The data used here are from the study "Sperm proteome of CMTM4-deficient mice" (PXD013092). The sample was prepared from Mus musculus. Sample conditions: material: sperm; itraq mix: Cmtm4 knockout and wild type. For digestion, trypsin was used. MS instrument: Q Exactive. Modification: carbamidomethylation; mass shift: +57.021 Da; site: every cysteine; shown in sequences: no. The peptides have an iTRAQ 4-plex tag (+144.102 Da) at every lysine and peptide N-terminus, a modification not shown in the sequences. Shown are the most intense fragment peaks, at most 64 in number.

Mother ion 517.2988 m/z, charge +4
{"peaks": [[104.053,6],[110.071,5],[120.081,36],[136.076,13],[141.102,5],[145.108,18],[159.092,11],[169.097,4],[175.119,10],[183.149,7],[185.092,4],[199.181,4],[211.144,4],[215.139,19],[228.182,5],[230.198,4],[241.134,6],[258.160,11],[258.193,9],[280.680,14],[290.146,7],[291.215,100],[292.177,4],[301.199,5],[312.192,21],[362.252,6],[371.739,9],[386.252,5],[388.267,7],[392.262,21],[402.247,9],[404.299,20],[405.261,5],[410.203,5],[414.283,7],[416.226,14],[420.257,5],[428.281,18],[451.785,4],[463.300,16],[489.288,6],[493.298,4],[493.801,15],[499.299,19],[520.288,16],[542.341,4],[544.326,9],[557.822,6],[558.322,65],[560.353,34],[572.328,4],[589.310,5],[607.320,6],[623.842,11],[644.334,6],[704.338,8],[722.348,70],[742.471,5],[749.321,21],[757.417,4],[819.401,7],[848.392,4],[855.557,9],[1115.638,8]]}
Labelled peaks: y1 (291.215), y2 (392.262), y3 (463.300), y4 (560.353), y4(2+) (280.680), b4 (742.471), b4(2+) (371.739), b5 (855.557), b5(2+) (428.281), b6(2+) (493.801), b7 (1115.638), b7(2+) (558.322), b8(2+) (623.842), y4-18 (542.341), y6-17(2+) (402.247), int. PA-28 (141.102), int. PA (169.097), int. LP-28 (183.149), int. LP (211.144), imm. M (104.053), imm. F (120.081), whole tag (145.108)
Peptide: KVPELMEMFLPATK (prob. 99%)
Modifications: only the fixed ones
Chemical formula: C87[13C]9H160N19[15N]3O23S2
Theoretical neutral mass: 2065.1681 Da
Share of listed intensity explained: 50%
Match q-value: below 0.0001
Taxon: Mus musculus
Neutral mass: 2065.166 Da
Order not shown by the fragments: K1-E4, F9-L10